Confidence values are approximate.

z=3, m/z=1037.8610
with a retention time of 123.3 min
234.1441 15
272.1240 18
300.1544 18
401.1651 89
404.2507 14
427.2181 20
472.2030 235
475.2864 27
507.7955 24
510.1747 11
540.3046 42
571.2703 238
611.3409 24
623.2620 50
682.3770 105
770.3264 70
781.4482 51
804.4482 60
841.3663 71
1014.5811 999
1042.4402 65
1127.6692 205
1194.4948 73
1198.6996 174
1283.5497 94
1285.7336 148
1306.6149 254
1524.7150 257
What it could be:
  [+43.0058]-EVEAVIPDHC[+57.0215]IFASNTSALPISEIAAVSK (prob. 0.90)
Mods: carbamylation on the N-terminus and carbamidomethylation on C10
Elemental formula: C136H219N35O46S
Calculated monoisotopic mass: 3110.5594 Da
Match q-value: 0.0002
Species: Homo sapiens
Annotated peaks:
234.1441	y2 +SK
404.2507	y4 +AV
475.2864	y5 +A
804.4482	y8 +SEI
1014.5811	y10 +PI
507.7955	y10^2
1127.6692	y11 +L
1198.6996	y12 +A
1285.7336	y13 +S
272.1240	b2 +[+43.0058]-EV
401.1651	b3 +E
472.2030	b4 +A
571.2703	b5 +V
1306.6149	b11
1524.7150	b13 +FA
300.1544	internal VEA
427.2181	internal PISE
510.1747	internal PDHC[+57.0215]
540.3046	internal PISEI
611.3409	internal PISEIA
623.2620	internal PDHC[+57.0215]I
770.3264	internal PDHC[+57.0215]IF

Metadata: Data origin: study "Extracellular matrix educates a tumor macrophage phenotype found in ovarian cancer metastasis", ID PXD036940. The sample analysed here came from Homo sapiens. Recorded for this sample: clinical group: ovarian cancer metastasis; extract: ECM enrichment, urea solubilization, trypsin digest. Protease used: trypsin. MS/MS acquired on Q Exactive.